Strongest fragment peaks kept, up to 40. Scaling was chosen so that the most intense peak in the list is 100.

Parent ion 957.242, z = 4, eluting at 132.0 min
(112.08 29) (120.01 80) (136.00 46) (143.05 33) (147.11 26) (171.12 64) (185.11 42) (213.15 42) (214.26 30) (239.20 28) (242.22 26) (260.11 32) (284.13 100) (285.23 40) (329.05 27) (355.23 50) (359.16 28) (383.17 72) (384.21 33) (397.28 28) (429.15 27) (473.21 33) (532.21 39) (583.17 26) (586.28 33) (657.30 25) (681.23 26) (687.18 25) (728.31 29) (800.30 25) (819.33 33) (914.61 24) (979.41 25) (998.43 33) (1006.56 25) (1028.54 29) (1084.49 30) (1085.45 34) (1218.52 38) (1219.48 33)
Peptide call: AVIVLDENDNVIFSQLVDEITHE[+14.0157]PDYDAALNVLK
Confidence: 75%
Also possible: AVIVLDENDNVIFSQLVDE[+14.0157]ITHEPDYDAALNVLK [10%]
Neutral mass: 3824.939 Da
Ion assignments, taking the likeliest candidate: 120.01 = immonium F, 136.00 = immonium Y, 143.05 = a2, 147.11 = y1, 171.12 = b2, 260.11 = y2, 284.13 = b3, 329.05 = y6++, 355.23 = a4, 359.16 = y3, 383.17 = b4, 473.21 = y4, 586.28 = y5, 657.30 = y6, 681.23 = y12++, 728.31 = y7, 800.30 = y14++, 979.41 = y17++, 1006.56 = y9, 1028.54 = y18++, 1085.45 = y19++, 1218.52 = y11, 1219.48 = y11 isotope

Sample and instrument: In terms of species, the sample is from Salmonella phage SPN3US. Conditions of this sample: material: cells; medium: M9CA medium with glucose. The sample was digested using trypsin. Instrument for these spectra: Orbitrap Fusion Lumos. Fragment masses are of low resolution, good to about 0.5 m/z.